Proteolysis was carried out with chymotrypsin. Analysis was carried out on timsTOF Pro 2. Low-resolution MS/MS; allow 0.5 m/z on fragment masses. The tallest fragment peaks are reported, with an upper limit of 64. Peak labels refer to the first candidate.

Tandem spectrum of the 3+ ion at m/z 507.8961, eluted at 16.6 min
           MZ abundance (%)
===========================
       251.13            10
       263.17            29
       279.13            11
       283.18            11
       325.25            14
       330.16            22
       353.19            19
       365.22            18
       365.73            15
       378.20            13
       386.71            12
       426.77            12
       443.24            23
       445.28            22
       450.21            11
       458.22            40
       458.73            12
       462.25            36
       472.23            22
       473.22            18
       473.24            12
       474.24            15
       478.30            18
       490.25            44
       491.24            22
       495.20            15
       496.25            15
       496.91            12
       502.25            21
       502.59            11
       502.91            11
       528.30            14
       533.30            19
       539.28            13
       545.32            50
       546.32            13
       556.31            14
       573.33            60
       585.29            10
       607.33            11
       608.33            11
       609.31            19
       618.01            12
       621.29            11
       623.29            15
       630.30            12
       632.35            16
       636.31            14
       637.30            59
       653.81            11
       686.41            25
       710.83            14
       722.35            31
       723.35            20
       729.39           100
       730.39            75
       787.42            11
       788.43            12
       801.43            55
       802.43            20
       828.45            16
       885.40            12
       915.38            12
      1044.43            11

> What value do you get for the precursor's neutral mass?
Neutral mass: 1520.666 Da; formula: (m/z − 1.00728) × 3.

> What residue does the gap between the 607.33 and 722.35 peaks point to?
Taking the difference yields 115.02, in agreement with aspartate (D), residue mass 115.03.

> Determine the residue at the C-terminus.
Phenylalanine (F)

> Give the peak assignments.
y2 = 263.17, a3 = 325.25, b3 = 353.19, y7(2+) = 443.24, b7(2+) = 458.22, a4 = 462.25, b4-H2O = 472.23, y4 = 478.30, b4 = 490.25, precursor-H2O(3+) = 502.25, y9(2+) = 585.29, y5 = 607.33, a5 = 609.31, b10(2+) = 630.30, b5 = 637.30, y10(2+) = 653.81, y11(2+) = 710.83, y6 = 722.35, y7 = 885.40, b7 = 915.38, b8 = 1044.43

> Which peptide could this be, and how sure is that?
1. TNHHFYDESKPF (confidence 0.99)

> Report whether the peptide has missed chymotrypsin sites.
The count is 2, after F5 and Y6.

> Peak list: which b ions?
b3, b4, b5, b7, b8 and b10.

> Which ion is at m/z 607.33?
Identity of m/z 607.33: y5 - the last 5 residues (ESKPF), charge 1+.

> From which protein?
Glucosidase 2 subunit beta (PRKCSH, P14314), residues 26 to 37.